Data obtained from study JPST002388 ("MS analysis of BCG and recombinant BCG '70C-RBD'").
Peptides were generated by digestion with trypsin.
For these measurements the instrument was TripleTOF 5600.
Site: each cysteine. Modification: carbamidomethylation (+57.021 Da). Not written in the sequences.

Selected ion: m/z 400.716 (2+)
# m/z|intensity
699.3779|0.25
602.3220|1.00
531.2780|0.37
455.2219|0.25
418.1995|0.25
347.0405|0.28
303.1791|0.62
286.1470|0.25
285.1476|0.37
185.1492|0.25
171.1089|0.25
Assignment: TPALDAGR, 99%
Modified residues: none; Bond coverage: 5 of 7; Observed mass: 799.417 Da; Residues whose order the peaks leave open: A6-R8
Peak labels:
171.1089,a2+
286.1470,y3-NH3+
303.1791,y3+
418.1995,y4+
531.2780,y5+
602.3220,y6+
699.3779,y7+